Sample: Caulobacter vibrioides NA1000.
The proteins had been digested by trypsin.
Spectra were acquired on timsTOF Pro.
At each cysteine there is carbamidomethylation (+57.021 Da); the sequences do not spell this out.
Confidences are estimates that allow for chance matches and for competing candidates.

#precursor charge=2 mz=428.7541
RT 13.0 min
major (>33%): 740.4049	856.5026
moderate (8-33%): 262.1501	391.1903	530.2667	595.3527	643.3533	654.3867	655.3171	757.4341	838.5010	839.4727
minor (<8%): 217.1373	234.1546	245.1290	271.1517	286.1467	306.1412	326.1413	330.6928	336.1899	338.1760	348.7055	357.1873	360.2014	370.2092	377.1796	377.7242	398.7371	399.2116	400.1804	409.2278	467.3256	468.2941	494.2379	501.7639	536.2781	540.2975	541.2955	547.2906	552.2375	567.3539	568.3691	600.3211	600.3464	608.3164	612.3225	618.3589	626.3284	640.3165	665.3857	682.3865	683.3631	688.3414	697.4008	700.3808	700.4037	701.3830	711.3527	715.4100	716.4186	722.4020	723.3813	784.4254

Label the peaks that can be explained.
262.1501 (y2 +SR); 391.1903 (y3 +E); 547.2906 (y4 +R); 330.6928 (y5++ +L); 757.4341 (y6 +P); 595.3527 (b5); 682.3865 (b6 +S); 245.1290 (y2-NH3); 530.2667 (y4-NH3); 643.3533 (y5-NH3); 740.4049 (y6-NH3); 370.2092 (y6-H2O++); 654.3867 (a6); 856.5026 (parent)

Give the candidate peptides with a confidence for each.
#1 VPLRESR (confidence 99%)

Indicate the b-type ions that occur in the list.
b5 and b6.

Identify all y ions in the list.
y2, y3, y4, y5 and y6.